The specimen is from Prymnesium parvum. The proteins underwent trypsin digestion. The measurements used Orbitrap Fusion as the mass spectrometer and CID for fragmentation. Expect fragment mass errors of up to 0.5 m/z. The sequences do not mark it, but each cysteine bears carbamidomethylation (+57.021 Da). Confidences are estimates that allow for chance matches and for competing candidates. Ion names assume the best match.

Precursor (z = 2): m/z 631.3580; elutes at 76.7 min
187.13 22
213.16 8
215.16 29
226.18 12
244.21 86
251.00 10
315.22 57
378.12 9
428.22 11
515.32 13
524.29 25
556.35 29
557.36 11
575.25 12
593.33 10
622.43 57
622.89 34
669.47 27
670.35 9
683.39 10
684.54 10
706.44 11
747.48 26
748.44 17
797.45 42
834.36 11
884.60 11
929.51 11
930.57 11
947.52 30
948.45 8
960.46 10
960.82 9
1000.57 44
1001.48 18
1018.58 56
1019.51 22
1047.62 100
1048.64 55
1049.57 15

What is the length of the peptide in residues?
A total of 11 residues.

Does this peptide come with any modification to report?
No.

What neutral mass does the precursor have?
Multiplying (m/z − 1.00728) by 2 gives a neutral mass of 1260.701 Da.

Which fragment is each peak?
* 187.13 = a2
* 215.16 = b2
* 226.18 = y2-H2O
* 244.21 = y2
* 315.22 = y3
* 428.22 = y4
* 515.32 = y9-H2O 2+
* 524.29 = y9 2+
* 556.35 = y5
* 557.36 = y5 13C
* 575.25 = b5-H2O
* 593.33 = b5
* 622.43 = prec-H2O 2+
* 669.47 = y6
* 670.35 = y6 13C
* 706.44 = b6
* 797.45 = y7
* 834.36 = b7
* 929.51 = b8-H2O
* 947.52 = b8
* 948.45 = b8 13C
* 960.46 = y8
* 1000.57 = b9-H2O
* 1001.48 = b9-H2O 13C
* 1018.58 = b9
* 1019.51 = b9 13C
* 1047.62 = y9
* 1048.64 = y9 13C

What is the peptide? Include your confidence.
TLSYQLQLAPK
Certainty: near certain, 99%

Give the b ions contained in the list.
b2, b5, b6, b7, b8 and b9.

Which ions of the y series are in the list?
y2, y3, y4, y5, y6, y7, y8 and y9.

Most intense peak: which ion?
For m/z 1047.62, the assignment is y9: the last 9 residues (SYQLQLAPK), charge 1+.